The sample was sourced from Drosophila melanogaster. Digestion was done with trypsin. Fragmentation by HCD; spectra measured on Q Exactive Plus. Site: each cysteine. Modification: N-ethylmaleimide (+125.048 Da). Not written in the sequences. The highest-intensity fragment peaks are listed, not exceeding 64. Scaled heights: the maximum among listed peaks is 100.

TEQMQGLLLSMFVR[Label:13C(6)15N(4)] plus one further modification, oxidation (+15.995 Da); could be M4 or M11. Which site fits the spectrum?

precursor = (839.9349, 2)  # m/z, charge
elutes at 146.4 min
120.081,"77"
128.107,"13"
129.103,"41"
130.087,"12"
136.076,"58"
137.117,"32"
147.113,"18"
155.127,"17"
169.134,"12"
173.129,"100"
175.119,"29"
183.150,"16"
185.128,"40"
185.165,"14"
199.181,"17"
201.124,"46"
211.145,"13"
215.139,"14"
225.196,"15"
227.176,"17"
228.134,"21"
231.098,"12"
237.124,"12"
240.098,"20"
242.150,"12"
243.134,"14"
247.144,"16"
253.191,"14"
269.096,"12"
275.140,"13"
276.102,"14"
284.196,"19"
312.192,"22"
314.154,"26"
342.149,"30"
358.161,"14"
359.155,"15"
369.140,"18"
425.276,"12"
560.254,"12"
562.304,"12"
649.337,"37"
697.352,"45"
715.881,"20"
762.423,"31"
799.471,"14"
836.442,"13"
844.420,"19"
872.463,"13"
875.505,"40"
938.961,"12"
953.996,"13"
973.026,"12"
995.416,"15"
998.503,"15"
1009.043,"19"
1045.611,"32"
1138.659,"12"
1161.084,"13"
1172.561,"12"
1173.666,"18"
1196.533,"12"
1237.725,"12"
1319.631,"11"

ion(s): y5+ at 649.337, y7+ at 875.505 and y9+ at 1045.611 | fits: M4 | does not fit: M11. Modification site M4, peptide TEQM[Oxidation]QGLLLSMFVR[Label:13C(6)15N(4)].

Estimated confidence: 0.99
Labelled peaks: 185.128: y1+ | 284.196: y2+ | 562.304: y4+ | 649.337: y5+ | 762.423: y6+ | 875.505: y7+ | 1045.611: y9+ | 1173.666: y10+ | 231.098: b2+ | 359.155: b3+ | 715.881: y12-H2O++ | 120.081: imm. F